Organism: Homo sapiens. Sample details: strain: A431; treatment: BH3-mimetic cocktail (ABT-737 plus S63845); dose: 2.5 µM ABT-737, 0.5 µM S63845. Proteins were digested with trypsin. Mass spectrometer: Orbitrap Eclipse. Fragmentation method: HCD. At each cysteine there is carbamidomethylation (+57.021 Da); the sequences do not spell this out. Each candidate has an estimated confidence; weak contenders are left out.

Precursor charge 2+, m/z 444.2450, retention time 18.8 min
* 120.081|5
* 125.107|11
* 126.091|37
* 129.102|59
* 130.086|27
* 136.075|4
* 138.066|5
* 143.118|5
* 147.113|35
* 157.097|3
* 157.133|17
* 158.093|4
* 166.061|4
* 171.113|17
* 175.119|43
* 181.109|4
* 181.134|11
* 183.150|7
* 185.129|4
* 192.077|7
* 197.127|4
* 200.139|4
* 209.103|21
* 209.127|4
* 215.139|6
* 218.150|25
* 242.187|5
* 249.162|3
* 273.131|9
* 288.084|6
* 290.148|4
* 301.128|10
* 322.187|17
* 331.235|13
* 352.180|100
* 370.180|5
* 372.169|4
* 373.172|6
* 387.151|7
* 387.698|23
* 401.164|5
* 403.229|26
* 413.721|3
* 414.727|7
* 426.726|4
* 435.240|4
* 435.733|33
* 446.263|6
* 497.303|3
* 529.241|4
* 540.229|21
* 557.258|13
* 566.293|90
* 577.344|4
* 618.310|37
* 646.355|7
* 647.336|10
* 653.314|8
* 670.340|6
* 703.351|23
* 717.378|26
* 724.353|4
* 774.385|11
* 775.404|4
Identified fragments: 147.113 -> y1 +K, 218.150 -> y2 +A, 331.235 -> y3 +I, 446.263 -> y4 +D, 618.310 -> y6 +GD, 717.378 -> y7 +V, 171.113 -> b1 +(+42.01)-K, 557.258 -> b5, 670.340 -> b6 +I, 129.102 -> y1-18, 130.086 -> y1-17, 200.139 -> y2-18, 540.229 -> b5-17, 653.314 -> b6-17, 724.353 -> b7-17, 143.118 -> a1, 242.187 -> a2, 435.240 -> p-18^2+, 435.733 -> p-17^2+, 288.084 -> int GDD, 387.151 -> int VGDD, 401.164 -> int GDDI
Peptide call: (+42.01)-KVGDDIAK
Match probability: 90%
Other possibilities: none
Modifications: acetylation on the N-terminus
Molecular formula: C38H66N10O14
Error: -0.6 ppm
Bond coverage: 6 of 7
Order taken from the database: G3-D4